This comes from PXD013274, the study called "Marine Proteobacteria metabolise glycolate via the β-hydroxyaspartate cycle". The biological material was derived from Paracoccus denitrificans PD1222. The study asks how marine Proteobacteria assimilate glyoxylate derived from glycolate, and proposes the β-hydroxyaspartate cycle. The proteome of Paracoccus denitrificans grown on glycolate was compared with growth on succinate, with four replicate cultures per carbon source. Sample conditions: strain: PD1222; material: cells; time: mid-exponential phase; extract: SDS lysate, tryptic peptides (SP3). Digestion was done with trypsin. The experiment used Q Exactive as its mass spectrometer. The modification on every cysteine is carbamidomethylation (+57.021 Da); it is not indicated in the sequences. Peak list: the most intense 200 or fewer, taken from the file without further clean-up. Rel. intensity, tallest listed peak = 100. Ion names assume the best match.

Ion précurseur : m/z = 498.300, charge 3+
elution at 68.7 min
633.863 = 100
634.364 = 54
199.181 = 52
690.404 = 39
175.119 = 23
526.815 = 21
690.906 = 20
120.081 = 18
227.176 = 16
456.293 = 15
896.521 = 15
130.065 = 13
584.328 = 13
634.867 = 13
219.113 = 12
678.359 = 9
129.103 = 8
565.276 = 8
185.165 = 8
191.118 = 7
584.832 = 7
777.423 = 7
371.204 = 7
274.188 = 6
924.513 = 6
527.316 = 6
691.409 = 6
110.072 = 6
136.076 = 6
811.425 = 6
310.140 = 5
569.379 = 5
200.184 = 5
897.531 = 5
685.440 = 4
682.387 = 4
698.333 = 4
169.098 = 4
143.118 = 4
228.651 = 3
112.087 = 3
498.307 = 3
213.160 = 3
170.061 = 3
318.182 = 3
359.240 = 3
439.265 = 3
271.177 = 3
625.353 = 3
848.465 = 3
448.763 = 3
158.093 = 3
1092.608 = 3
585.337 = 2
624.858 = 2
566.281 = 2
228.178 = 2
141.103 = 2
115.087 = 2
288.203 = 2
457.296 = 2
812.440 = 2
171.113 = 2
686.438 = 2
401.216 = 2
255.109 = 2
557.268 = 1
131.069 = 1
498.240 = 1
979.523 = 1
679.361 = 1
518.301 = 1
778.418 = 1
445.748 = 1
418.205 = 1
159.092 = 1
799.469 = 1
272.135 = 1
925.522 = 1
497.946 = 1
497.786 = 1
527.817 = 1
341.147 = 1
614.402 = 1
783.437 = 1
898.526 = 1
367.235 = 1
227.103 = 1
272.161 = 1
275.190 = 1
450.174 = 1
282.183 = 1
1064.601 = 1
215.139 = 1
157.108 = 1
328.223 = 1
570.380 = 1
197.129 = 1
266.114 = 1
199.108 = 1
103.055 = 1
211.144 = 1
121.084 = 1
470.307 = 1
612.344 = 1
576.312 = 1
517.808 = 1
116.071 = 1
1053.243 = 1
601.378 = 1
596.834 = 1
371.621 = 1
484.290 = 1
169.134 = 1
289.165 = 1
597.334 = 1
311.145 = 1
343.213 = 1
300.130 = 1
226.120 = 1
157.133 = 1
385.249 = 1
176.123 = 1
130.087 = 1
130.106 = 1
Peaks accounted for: {"175.12": "y1 +R", "288.20": "y2 +L", "359.24": "y3 +A", "456.29": "y4 +P", "228.65": "y4++", "569.38": "y5 +L", "799.47": "y7 +TE", "896.52": "y8 +P", "448.76": "y8++", "526.82": "y9++ +R", "584.33": "y10++ +D", "633.86": "y11++ +V", "690.40": "y12++ +L", "227.18": "b2 +LL", "924.51": "b8", "157.11": "y1-H2O", "158.09": "y1-NH3", "271.18": "y2-NH3", "439.27": "y4-NH3", "517.81": "y9-H2O++", "518.30": "y9-NH3++", "624.86": "y11-H2O++", "625.35": "y11-NH3++", "199.18": "a2", "141.10": "int(PA-CO)", "169.10": "int(PA)", "171.11": "int(PT-CO)", "185.17": "int(LV-CO)", "199.11": "int(PT)", "211.14": "int(LP)", "213.16": "int(LV)", "272.14": "int(DR)", "282.18": "int(LPA)", "371.20": "int(VDR)", "484.29": "int(LVDR)", "112.09": "immonium R-NH3", "176.12": "y1 M+1", "200.18": "a2 M+1", "228.18": "b2 M+1", "457.30": "y4 M+1", "527.32": "y9++ M+1", "527.82": "y9++ M+2", "570.38": "y5 M+1", "584.83": "y10++ M+1", "585.34": "y10++ M+2", "634.36": "y11++ M+1", "634.87": "y11++ M+2", "690.91": "y12++ M+1", "691.41": "y12++ M+2", "897.53": "y8 M+1", "898.53": "y8 M+2", "925.52": "b8 M+1"}
Candidate peptides: {"LLVDRPTELPALR": "almost certain"}
Chemical formula: C67H117N19O19
Calculated monoisotopic mass: 1491.8773 Da
Explained intensity: 72%
Cleavages seen: 11 of 12
Species: Paracoccus denitrificans
Observed mass: 1491.878 Da